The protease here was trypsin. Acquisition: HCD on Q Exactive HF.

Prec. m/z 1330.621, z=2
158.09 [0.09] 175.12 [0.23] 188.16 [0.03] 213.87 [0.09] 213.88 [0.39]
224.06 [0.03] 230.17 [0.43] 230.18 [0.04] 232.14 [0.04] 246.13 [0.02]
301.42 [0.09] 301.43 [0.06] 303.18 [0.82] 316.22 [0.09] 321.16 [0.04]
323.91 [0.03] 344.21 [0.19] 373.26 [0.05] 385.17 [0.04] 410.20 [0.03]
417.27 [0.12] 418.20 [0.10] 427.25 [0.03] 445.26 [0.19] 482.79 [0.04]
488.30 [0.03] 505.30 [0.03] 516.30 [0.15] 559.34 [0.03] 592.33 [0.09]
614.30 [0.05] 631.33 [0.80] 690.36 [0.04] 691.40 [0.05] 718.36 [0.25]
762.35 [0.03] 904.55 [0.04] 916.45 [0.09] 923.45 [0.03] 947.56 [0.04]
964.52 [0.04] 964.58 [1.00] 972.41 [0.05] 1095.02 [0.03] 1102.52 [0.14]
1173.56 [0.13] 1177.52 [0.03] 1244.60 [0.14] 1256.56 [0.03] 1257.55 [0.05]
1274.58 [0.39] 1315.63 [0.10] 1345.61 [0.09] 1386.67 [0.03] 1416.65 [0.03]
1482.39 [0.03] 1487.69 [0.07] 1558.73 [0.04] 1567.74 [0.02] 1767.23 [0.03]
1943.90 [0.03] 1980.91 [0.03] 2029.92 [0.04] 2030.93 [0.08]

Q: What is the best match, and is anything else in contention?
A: (tmt)-NTADSPTGEAAAAPGPSSSAC(cam)LDAGR (0.90)

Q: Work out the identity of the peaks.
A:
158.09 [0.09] [y1-17] 175.12 [0.23] [y1] 188.16 [0.03] [?] 213.87 [0.09] [?] 213.88 [0.39] [?]
224.06 [0.03] [?] 230.17 [0.43] [intact tag] 230.18 [0.04] [?] 232.14 [0.04] [y2] 246.13 [0.02] [?]
301.42 [0.09] [?] 301.43 [0.06] [?] 303.18 [0.82] [y3] 316.22 [0.09] [a1] 321.16 [0.04] [?]
323.91 [0.03] [?] 344.21 [0.19] [b1] 373.26 [0.05] [?] 385.17 [0.04] [internal-PTGE] 410.20 [0.03] [?]
417.27 [0.12] [a2] 418.20 [0.10] [y4] 427.25 [0.03] [b2-18] 445.26 [0.19] [b2] 482.79 [0.04] [?]
488.30 [0.03] [a3] 505.30 [0.03] [?] 516.30 [0.15] [b3] 559.34 [0.03] [?] 592.33 [0.09] [?]
614.30 [0.05] [b4-17] 631.33 [0.80] [b4] 690.36 [0.04] [a5] 691.40 [0.05] [?] 718.36 [0.25] [b5]
762.35 [0.03] [y7] 904.55 [0.04] [?] 916.45 [0.09] [b7] 923.45 [0.03] [?] 947.56 [0.04] [?]
964.52 [0.04] [?] 964.58 [1.00] [?] 972.41 [0.05] [?] 1095.02 [0.03] [?] 1102.52 [0.14] [b9]
1173.56 [0.13] [b10] 1177.52 [0.03] [y12] 1244.60 [0.14] [b11] 1256.56 [0.03] [y13-18] 1257.55 [0.05] [y13-17]
1274.58 [0.39] [y13] 1315.63 [0.10] [b12] 1345.61 [0.09] [y14] 1386.67 [0.03] [b13] 1416.65 [0.03] [y15]
1482.39 [0.03] [?] 1487.69 [0.07] [y16] 1558.73 [0.04] [y17] 1567.74 [0.02] [?] 1767.23 [0.03] [?]
1943.90 [0.03] [?] 1980.91 [0.03] [?] 2029.92 [0.04] [y22] 2030.93 [0.08] [y22+i]

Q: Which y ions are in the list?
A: y1, y2, y3, y4, y7, y12, y13, y14, y15, y16, y17 and y22.

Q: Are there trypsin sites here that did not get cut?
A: No missed cleavages.